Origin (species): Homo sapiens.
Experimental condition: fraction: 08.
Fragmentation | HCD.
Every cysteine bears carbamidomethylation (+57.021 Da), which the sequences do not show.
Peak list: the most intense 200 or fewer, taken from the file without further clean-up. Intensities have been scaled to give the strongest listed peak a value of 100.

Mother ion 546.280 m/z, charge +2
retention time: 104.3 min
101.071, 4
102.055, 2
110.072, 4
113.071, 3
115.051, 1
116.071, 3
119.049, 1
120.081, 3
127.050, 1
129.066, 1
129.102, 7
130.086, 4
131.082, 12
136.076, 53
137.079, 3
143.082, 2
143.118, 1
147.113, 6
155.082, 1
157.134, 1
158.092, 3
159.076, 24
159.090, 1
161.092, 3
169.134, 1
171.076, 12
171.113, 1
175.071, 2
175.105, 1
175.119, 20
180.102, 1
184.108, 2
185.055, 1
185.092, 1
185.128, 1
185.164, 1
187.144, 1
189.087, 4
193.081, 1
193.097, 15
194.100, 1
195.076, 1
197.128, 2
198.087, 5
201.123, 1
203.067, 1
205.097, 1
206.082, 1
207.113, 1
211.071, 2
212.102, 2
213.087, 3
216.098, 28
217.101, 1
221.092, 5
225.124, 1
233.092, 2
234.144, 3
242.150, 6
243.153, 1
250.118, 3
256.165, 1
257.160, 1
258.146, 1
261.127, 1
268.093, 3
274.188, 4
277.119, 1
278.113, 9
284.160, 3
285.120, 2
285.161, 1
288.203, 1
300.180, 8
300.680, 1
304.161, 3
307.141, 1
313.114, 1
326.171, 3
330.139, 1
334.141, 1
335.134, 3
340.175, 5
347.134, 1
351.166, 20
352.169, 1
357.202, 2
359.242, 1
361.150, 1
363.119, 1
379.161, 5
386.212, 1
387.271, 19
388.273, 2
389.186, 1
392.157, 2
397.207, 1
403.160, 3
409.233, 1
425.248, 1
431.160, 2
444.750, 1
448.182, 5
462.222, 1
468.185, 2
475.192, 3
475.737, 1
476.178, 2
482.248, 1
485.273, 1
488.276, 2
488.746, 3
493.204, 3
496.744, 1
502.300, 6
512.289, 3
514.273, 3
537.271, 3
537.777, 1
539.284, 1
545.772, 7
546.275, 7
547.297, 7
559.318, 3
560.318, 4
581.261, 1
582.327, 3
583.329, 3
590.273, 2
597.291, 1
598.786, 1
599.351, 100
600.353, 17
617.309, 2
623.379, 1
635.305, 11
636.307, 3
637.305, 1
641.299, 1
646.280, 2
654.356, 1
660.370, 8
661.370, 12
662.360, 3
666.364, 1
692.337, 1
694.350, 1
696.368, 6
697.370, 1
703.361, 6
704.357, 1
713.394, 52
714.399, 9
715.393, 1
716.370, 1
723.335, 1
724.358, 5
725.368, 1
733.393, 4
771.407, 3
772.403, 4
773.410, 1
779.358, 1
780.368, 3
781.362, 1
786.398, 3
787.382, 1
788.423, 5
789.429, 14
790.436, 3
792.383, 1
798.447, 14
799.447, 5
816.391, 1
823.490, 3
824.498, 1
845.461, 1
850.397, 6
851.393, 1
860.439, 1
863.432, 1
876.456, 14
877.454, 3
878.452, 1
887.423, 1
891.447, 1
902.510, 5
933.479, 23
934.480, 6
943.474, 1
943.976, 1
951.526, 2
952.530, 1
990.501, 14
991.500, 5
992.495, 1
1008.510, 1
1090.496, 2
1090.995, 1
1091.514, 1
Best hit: TGGYNPDLVR (confidence 99%)
Monoisotopic mass: 1090.5407 Da | Share of listed intensity explained: 62% | Backbone bonds with an ion: 9 of 9 | Protein: Filamin-B (FLNB, O75369) | Organism: Homo sapiens | Neutral mass: 1090.545 Da | Order not fixed by the main ion series: none
Explained peaks:
m/z 115.05: GG internal
m/z 131.08: a2
m/z 136.08: imm(Y)
m/z 137.08: imm(Y) 13C
m/z 158.09: y1-NH3
m/z 159.08: b2
m/z 175.12: y1
m/z 184.11: NP-CO internal
m/z 185.09: PD-CO internal
m/z 193.10: GY-CO internal
m/z 194.10: GY-CO internal 13C
m/z 198.09: b3-H2O
m/z 212.10: NP internal
m/z 213.09: PD internal
m/z 216.10: b3
m/z 217.10: b3 13C
m/z 221.09: GY internal
m/z 250.12: YN-CO internal
m/z 257.16: y2-NH3
m/z 274.19: y2
m/z 278.11: YN internal
m/z 300.18: y5²⁺
m/z 300.68: y5²⁺ 13C
m/z 326.17: PDL internal
m/z 335.13: GYN internal
m/z 351.17: a4
m/z 352.17: a4 13C
m/z 357.20: y6²⁺
m/z 361.15: b4-H2O
m/z 379.16: b4
m/z 387.27: y3
m/z 388.27: y3 13C
m/z 392.16: GGYN internal
m/z 475.19: b5-H2O
m/z 476.18: b5-NH3
m/z 485.27: y4-NH3
m/z 493.20: b5
m/z 502.30: y4
m/z 537.27: prec-H2O²⁺
m/z 537.78: prec-H2O²⁺ 13C
m/z 546.28: prec²⁺
m/z 582.33: y5-NH3
m/z 599.35: y5
m/z 600.35: y5 13C
m/z 696.37: y6-NH3
m/z 697.37: y6-NH3 13C
m/z 713.39: y6
m/z 714.40: y6 13C
m/z 876.46: y7
m/z 877.45: y7 13C
m/z 878.45: y7 13C2
m/z 933.48: y8
m/z 934.48: y8 13C
m/z 990.50: y9
m/z 991.50: y9 13C
m/z 992.50: y9 13C2
Probably mixed in: AGLM(ox)LQEADK, charge 2, m/z 546.28; its peaks: b2 129.07, y1 147.11, b3 242.15, b4 389.19, y4 462.22, y6 703.36, y7 850.40